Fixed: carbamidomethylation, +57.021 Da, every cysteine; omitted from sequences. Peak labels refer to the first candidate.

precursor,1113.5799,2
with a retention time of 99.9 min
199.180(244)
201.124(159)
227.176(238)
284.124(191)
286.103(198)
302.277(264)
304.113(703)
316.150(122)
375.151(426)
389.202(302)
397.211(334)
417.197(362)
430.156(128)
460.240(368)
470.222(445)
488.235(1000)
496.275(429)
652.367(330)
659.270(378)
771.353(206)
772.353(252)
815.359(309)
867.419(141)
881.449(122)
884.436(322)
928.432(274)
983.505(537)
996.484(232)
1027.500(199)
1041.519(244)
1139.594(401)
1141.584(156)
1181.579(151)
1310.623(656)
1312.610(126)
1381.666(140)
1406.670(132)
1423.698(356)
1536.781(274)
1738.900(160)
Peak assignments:
| m/z | ion |
|---|---|
| 284.124 | internal PGE |
| 286.103 | b3-H2O |
| 304.113 | b3 |
| 316.150 | internal SDI |
| 389.202 | a4 |
| 397.211 | internal DIAP |
| 417.197 | b4 |
| 430.156 | internal DGQE |
| 460.240 | a5 |
| 470.222 | b5-H2O |
| 488.235 | b5 |
| 496.275 | internal PGELV |
| 771.353 | b8 |
| 884.436 | b9 |
| 983.505 | b10 |
| 1139.594 | b12 |
Candidate: TSDIAPGELVGVTQDGQELLIA
Confidence: 90%
Modifications: none; Molecular formula: C96H160N24O36; Theoretical neutral mass: 2225.1427 Da; Cleavages seen: 7 of 21; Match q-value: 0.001; Protein's organism: Ectocarpus siliculosus; Precursor neutral mass: 2225.145 Da; Specificity: one end was not made by the enzyme

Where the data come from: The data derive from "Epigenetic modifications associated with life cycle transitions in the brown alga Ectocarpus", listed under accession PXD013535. This sample is of Ectocarpus siliculosus origin. Experimental condition: strain: Ec32; material: histones from isolated nuclei; extract: acid-extracted histones, SDS-PAGE gel band, protease digest. Protein cleavage by trypsin. MS2 spectra: HCD, acquired on Q Exactive HF-X.